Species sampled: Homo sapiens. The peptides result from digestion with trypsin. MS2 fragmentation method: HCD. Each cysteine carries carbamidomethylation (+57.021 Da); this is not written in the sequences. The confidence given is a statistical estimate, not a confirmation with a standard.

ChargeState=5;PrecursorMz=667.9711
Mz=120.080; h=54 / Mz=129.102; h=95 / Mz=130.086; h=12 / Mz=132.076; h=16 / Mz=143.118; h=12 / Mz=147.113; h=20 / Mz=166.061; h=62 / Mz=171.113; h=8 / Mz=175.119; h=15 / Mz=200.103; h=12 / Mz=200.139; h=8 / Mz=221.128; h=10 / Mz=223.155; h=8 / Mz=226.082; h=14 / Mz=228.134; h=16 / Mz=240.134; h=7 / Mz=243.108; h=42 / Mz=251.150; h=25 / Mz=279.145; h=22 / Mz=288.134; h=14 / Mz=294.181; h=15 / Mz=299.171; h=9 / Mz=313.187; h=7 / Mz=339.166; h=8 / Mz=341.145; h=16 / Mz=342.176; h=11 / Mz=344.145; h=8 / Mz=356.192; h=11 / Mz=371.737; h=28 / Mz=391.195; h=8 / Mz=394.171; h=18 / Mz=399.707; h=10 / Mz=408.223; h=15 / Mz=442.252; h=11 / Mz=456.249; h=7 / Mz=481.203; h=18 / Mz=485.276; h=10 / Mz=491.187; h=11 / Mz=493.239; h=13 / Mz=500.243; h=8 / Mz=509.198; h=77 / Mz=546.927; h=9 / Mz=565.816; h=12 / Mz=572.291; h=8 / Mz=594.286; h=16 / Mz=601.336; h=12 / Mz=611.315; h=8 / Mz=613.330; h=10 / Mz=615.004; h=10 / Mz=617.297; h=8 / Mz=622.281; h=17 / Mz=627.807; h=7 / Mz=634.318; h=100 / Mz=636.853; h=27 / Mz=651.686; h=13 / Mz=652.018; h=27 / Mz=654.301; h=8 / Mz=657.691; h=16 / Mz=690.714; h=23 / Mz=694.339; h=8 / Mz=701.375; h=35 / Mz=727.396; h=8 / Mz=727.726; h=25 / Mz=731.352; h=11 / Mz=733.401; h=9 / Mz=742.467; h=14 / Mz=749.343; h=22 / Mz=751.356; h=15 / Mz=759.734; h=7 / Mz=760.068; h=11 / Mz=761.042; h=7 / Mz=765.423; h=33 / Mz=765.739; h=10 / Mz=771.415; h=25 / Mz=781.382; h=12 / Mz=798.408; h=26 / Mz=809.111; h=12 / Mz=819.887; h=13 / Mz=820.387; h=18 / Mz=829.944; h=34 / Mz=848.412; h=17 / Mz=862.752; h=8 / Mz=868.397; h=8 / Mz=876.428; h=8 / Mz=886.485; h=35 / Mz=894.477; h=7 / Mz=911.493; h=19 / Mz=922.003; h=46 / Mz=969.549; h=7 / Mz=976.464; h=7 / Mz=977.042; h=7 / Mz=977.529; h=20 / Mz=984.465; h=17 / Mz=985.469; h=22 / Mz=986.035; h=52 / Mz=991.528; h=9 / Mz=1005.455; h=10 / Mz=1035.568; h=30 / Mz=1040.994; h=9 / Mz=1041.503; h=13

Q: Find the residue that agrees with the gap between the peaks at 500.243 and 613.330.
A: A gap of 113.087 fits leucine or isoleucine (L/I), residue mass 113.084.

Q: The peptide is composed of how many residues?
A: 30 residues.

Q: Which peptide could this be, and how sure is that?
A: NQKELQGLLNQVQALEKEAASSVDVQALRR (prob. 0.99)

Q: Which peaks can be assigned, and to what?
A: 175.119 is y1, 226.082 is b2-NH3, 243.108 is b2, 299.171 is internal-LQG, 313.187 is internal-QAL, 342.176 is internal-NQV, 356.192 is internal-LNQ, 371.737 is y6^2, 391.195 is b7-NH3^2, 399.707 is b7^2, 456.249 is b8^2, 500.243 is b4, 565.816 is y10^2, 601.336 is y11^2, 613.330 is b5, 615.004 is y17^3, 636.853 is y12^2, 657.691 is y18^3, 690.714 is y19^3, 701.375 is y13^2, 733.401 is y20^3, 742.467 is y6, 765.423 is y14^2, 771.415 is y21^3, 781.382 is b7-NH3, 798.408 is b7, 809.111 is y22^3, 829.944 is y15^2, 886.485 is y16^2, 911.493 is b8, 922.003 is y17^2, 977.529 is y18-NH3^2, 986.035 is y18^2, 1035.568 is y19^2

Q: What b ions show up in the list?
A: b2, b4, b5, b7 and b8.

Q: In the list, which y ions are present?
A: y1, y6, y10, y11, y12, y13, y14, y15, y16, y17, y18, y19, y20, y21 and y22.